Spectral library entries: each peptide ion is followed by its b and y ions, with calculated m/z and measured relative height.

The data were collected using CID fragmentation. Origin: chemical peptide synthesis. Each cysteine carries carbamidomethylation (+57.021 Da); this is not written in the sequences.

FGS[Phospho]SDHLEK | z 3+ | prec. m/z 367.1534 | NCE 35
138.581 110 y2++
147.113 430 y1
195.123 20 y3++
205.097 420 b2
263.653 519 y4++
276.155 150 y2
321.166 90 y5++
356.110 490 b6++
372.096 90 b3
389.239 380 y3
412.652 170 b7++
448.181 619 y7++
459.128 40 b4
476.692 999 y8++
477.174 689 b8++
526.298 100 y4
574.154 90 b5
641.325 50 y5
711.213 70 b6
728.357 30 y6
824.297 30 b7

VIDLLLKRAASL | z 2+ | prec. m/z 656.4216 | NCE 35
213.160 93 b2
219.134 35 y2
290.171 12 y3
323.206 23 y6++
328.187 500 b3
361.208 12 y4
379.748 70 y7++
398.271 35 b7++
436.290 174 y8++
441.271 534 b4
476.321 70 b8++
492.832 801 y9++
511.840 81 b9++
517.309 697 y5
547.358 337 b10++
550.345 906 y10++
554.355 441 b5
590.874 558 b11++
606.887 267 y11++
645.404 604 y6
667.439 128 b6
758.488 999 y7
795.534 23 b7
871.572 604 y8
951.635 139 b8
984.656 139 y9
1022.672 58 b9
1093.709 70 b10
1099.683 418 y10
1180.741 46 b11

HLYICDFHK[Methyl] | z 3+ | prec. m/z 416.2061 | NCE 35
149.597 40 y2++
161.128 200 y1
223.132 949 y3++
251.150 470 b2
264.152 40 b4++
280.645 200 y4++
298.187 410 y2
344.168 70 b5++
360.660 420 y5++
401.681 20 b6++
445.256 490 y3
498.734 709 y7++
527.298 809 b4
543.745 430 b8++
555.276 480 y8++
560.283 999 y4
687.328 60 b5
720.313 500 y5
802.355 420 b6
833.397 60 y6
949.424 100 b7

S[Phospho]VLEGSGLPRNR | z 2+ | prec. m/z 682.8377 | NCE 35
289.162 20 y2
356.714 10 y6++
380.158 10 b3
400.230 60 y7++
428.741 979 y8++
493.262 270 y9++
509.201 20 b4
542.316 230 y4
549.804 779 y10++
595.782 40 b11++
599.339 999 y11++
655.400 30 y5
712.421 50 y6
799.453 10 y7
823.360 10 b8
856.475 40 y8
1076.514 20 b10
1190.557 40 b11

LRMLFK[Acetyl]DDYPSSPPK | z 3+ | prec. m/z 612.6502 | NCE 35
244.166 130 y2
270.192 50 b2
306.671 519 y6++
341.218 999 y3
388.203 220 y7++
401.233 60 b3
416.249 649 b6++
428.250 310 y4
445.716 20 y8++
473.763 350 b7++
503.230 100 y9++
514.317 200 b4
515.282 220 y5
531.276 529 b8++
588.283 260 y10++
661.385 579 b5
704.850 100 b11++
718.359 40 y12++
748.366 639 b12++
775.398 400 y7
783.879 60 y13++
796.893 70 b13++
831.491 170 b6
845.419 70 b14++
890.425 250 y8
946.518 60 b7
1005.452 450 y9
1061.545 210 b8
1175.558 10 y10
1224.608 280 b9

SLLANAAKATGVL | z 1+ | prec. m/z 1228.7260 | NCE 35
570.325 60 b6
588.372 80 y6
641.362 60 b7
659.409 60 y7
730.446 20 y8
769.457 50 b8
840.494 350 b9
844.489 40 y9
915.526 40 y10
941.541 260 b10
998.563 140 b11
1028.610 50 y11
1097.631 999 b12

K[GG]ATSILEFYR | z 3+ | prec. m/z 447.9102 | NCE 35
175.119 100 y1
251.635 20 b4++
308.177 190 b5++
314.182 30 b2
338.182 160 y2
364.719 999 b6++
415.230 110 b3
420.734 160 y6++
429.240 440 b7++
485.251 609 y3
502.262 200 b4
514.774 10 y8++
584.306 30 b9++
614.293 779 y4
615.346 969 b5
727.377 110 y5
728.430 220 b6
857.473 30 b7

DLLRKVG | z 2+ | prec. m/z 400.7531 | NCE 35
175.108 70 y2
229.118 100 b2
286.698 150 y5++
303.203 30 y3
342.202 30 b3
343.240 999 y6++
363.237 629 b6++
459.304 110 y4
498.303 60 b4
572.388 340 y5
626.398 270 b5